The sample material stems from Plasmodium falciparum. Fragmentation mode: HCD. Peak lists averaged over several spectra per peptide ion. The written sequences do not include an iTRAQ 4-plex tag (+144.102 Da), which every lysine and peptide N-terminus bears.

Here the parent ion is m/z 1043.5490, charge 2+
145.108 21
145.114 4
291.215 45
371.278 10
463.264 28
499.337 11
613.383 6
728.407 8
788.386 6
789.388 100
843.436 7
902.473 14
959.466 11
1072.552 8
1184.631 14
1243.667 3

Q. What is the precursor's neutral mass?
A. In daltons, 2085.083, from (m/z − 1.00728) × 2.

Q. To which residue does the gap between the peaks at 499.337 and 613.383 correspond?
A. They sit 114.046 apart, and that matches asparagine (N) (residue mass 114.043).

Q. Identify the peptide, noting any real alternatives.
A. IIQNDDDIIIPNDGDK
Certainty: 99%

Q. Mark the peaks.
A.
m/z 291.215: y1
m/z 463.264: y3
m/z 789.388: y6
m/z 902.473: y7
m/z 1243.667: y10
m/z 371.278: b2
m/z 499.337: b3
m/z 613.383: b4
m/z 728.407: b5
m/z 843.436: b6
m/z 1184.631: b9
m/z 145.108: whole tag

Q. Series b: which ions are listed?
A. b2, b3, b4, b5, b6 and b9.